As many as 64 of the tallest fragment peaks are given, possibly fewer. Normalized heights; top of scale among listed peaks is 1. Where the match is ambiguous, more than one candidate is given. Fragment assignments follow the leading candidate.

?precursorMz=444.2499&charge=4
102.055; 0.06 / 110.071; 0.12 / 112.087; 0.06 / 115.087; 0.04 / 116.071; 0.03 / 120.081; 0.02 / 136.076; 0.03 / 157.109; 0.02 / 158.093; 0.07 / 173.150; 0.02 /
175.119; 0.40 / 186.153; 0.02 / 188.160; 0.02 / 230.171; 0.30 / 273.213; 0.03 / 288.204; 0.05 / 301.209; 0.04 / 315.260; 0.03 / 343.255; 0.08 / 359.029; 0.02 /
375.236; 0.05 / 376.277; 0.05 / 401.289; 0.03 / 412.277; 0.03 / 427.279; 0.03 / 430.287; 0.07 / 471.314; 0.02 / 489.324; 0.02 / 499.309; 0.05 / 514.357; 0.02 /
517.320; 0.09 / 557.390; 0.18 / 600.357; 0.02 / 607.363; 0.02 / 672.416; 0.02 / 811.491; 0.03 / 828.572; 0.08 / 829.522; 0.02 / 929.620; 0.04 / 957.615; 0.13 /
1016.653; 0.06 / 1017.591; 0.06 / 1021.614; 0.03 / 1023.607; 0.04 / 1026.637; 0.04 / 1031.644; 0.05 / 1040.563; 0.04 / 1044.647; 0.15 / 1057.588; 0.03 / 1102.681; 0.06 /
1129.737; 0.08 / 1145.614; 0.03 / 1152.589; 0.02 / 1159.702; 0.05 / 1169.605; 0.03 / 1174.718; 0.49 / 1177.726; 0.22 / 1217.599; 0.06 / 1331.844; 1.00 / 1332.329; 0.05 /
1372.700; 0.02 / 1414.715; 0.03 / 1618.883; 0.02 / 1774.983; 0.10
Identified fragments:
- 102.055: immonium E
- 112.087: immonium R-NH3
- 157.109: y(1)-H2O
- 158.093: y(1)-NH3
- 175.119: y(1)
- 230.171: intact tag
- 315.260: a(1)
- 343.255: b(1)
- 412.277: b(2)-H2O
- 427.279: y(3)-NH3
- 430.287: b(2)
- 489.324: a(3)
- 499.309: b(3)-H2O
- 517.320: b(3)
- 557.390: y(4)
- 672.416: y(5)
- 811.491: y(6)-NH3
- 1040.563: y(8)-NH3
- 1057.588: y(8)
- 1169.605: y(9)-NH3
- 1217.599: b(9)
- 1414.715: y(12)-NH3
Hits:
* [TMT6plex]-LSSAENDRDILRR (prob. 0.99)
Modified residues: a TMT 6/10/11-plex tag on the N-terminus; Formula: C70[13C]4H129N24[15N]O25; Precursor error: +0.5 ppm; Intensity explained: 33%; Backbone bonds with an ion: 7 of 12; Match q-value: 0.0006; Organism: Homo sapiens; Measured neutral mass: 1772.970 Da; Order not shown by the fragments: A4-E5, N6-R8, I10-R12

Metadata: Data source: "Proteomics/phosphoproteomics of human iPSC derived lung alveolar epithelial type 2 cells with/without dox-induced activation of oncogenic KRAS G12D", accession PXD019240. Organism of origin: Homo sapiens. The sample: strain: iPSC line with NKX2-1 GFP and SFTPC tdTomato reporters; material: iPSC-derived alveolar epithelial type 2 cells; genotype: doxycycline-inducible KRAS G12D in AAVS1; extract: whole proteome; tmt mix: doxycycline vs vehicle. Digestion: trypsin. Data were collected on Q Exactive HF-X. Fragment m/z values are singly charged equivalents where a charge could be assigned, and as recorded otherwise.